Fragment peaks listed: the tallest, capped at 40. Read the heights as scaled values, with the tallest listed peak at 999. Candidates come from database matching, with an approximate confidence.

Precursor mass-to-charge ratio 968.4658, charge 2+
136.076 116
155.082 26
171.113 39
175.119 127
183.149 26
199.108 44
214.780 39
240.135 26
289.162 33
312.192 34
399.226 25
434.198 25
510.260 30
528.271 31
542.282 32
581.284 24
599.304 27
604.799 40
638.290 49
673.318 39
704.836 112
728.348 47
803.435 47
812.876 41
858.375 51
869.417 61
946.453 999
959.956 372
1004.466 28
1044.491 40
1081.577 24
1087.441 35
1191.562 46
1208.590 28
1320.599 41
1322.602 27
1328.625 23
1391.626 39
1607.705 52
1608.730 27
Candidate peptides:
1) TPLSEAEFEEIMNRNR, probability 0.99
Mods: none
Formula: C81H130N24O29S
Monoisotopic mass: 1934.9156 Da
Precursor error: +0.7 ppm
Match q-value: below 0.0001
Source protein: Cleavage and polyadenylation specificity factor subunit 6 (Cpsf6, Q6NVF9)
Protein's organism: Mus musculus
Order taken from the database: T1-P2, F8-E9, I11-R14
Peak assignments: 171.113 is a2; 175.119 is y1; 199.108 is b2; 289.162 is y2; 312.192 is b3; 399.226 is b4; 510.260 is b5-H2O; 528.271 is b5; 542.282 is y4-NH3; 599.304 is b6; 604.799 is y9++; 673.318 is y5-NH3; 704.836 is y11++; 728.348 is b7; 803.435 is y6; 812.876 is y13++; 869.417 is y14++; 959.956 is precursor-NH3++; 1004.466 is b9; 1044.491 is y8-NH3; 1191.562 is y9-NH3; 1208.590 is y9; 1320.599 is y10-NH3; 1391.626 is y11-NH3; 1607.705 is y13-NH3

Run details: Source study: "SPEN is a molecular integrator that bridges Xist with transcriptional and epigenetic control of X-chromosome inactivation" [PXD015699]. Organism(s): Mus musculus. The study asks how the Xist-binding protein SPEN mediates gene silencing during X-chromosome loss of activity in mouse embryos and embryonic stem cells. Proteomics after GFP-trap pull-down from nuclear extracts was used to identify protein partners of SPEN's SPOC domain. Recorded for this sample: material: nuclear extract; extract: GFP-trap immunoprecipitate. The sample was digested using trypsin. Fragmentation by HCD; spectra measured on Q Exactive HF-X.